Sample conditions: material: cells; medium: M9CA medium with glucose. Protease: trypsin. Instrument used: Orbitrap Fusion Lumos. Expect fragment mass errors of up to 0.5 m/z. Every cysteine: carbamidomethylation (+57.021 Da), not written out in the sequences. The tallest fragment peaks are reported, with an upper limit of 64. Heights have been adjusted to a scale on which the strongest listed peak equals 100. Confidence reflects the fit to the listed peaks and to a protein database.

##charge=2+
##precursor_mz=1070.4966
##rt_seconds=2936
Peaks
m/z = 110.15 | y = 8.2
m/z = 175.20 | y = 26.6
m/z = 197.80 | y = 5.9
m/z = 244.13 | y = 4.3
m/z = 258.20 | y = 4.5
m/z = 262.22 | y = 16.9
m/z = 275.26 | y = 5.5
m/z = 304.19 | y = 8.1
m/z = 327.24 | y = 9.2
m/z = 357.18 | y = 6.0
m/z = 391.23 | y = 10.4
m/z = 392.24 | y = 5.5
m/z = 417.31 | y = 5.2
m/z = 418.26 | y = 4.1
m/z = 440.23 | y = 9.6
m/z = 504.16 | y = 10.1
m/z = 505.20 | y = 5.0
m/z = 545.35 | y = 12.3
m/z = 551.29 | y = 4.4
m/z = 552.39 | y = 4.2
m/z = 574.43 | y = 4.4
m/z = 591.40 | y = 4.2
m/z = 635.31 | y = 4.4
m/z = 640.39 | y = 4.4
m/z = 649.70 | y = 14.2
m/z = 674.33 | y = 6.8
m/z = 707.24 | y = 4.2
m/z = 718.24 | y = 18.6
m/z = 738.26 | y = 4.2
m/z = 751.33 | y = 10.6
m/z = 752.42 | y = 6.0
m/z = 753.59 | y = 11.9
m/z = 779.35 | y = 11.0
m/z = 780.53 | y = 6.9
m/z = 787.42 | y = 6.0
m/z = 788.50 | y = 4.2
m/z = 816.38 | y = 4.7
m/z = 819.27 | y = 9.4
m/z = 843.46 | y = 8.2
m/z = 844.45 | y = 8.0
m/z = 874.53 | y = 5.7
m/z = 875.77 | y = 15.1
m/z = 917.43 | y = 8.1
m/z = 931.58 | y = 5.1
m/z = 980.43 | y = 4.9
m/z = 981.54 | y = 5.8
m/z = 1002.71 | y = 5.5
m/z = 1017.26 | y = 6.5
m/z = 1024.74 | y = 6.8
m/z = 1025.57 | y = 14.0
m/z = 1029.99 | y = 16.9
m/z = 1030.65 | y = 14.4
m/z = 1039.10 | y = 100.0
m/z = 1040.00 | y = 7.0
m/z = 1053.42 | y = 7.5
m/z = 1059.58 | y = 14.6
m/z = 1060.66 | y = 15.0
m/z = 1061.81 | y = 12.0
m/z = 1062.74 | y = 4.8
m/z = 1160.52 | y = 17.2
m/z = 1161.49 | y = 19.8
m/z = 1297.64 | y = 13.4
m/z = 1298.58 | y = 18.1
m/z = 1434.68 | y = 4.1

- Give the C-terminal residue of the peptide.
  Arginine [R].

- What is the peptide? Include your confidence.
  M(ox)NELMAHHTGQSLEQIER
Est. probability: 99%
Also possible: n/a

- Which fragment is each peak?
  imm. H (110.15); y1 (175.20); b2-18 (244.13); b2 (262.22); y2 (304.19); b3 (391.23); y3 (417.31); b4 (504.16); y4 (545.35); b5 (635.31); y11-18^2+ (640.39); y11^2+ (649.70); y5 (674.33); y12^2+ (718.24); y13^2+ (753.59); y6 (787.42); y14^2+ (819.27); b7 (843.46); y7 (874.53); y15^2+ (875.77); b8 (980.43); y8 (1002.71); a9 (1053.42); y9 (1059.58); y10 (1160.52); y11 (1297.64); y12 (1434.68)